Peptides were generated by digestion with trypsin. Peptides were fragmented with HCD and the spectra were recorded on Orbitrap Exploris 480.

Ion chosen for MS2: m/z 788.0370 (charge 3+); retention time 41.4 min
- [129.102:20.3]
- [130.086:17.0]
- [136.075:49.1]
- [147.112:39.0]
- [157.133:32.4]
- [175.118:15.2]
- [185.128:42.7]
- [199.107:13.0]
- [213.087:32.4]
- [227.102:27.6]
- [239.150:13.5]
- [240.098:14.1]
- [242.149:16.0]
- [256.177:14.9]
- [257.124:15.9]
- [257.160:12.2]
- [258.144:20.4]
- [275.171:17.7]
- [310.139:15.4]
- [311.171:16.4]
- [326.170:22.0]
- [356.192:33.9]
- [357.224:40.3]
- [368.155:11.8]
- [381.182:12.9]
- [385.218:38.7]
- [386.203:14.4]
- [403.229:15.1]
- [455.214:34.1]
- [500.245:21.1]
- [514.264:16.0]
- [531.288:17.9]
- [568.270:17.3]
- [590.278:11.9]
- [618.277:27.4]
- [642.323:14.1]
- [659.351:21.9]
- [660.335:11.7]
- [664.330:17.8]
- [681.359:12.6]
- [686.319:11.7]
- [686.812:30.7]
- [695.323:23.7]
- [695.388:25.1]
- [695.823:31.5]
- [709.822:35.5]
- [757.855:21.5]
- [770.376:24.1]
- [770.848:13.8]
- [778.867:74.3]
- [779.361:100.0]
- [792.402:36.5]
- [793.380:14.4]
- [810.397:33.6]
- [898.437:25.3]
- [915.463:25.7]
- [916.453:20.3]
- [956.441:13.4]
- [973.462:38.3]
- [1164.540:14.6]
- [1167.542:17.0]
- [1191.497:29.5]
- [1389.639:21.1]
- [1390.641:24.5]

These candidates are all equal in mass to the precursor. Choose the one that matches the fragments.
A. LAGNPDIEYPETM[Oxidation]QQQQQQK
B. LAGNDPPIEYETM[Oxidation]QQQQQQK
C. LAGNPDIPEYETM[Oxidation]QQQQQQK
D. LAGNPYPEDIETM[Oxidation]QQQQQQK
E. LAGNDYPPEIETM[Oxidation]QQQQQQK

Answer: A

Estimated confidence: fairly high, 95%
Labelled peaks:
- y1-H2O, 129.10
- y1-NH3, 130.09
- imm Y, 136.08
- y1, 147.11
- a2, 157.13
- b2, 185.13
- internal PE-CO, 199.11
- internal PD, 213.09
- internal PE, 227.10
- b3, 242.15
- internal QQ, 257.12
- y2-H2O, 257.16
- y2-NH3, 258.14
- y2, 275.17
- internal PDI, 326.17
- b4, 356.19
- y3-H2O, 385.22
- y3-NH3, 386.20
- y3, 403.23
- internal PDIE, 455.21
- y4-NH3, 514.26
- y4, 531.29
- b6, 568.27
- internal PDIEY, 618.28
- y5-NH3, 642.32
- y5, 659.35
- b7-NH3, 664.33
- b7, 681.36
- y11-H2O^2+, 686.32
- y11-NH3^2+, 686.81
- y11^2+, 695.32
- y11^2+ isotope, 695.82
- y6-NH3, 770.38
- b8, 810.40
- y7-NH3, 898.44
- y7, 915.46
- b9-NH3, 956.44
- b9, 973.46
- y11, 1389.64
- y11 isotope, 1390.64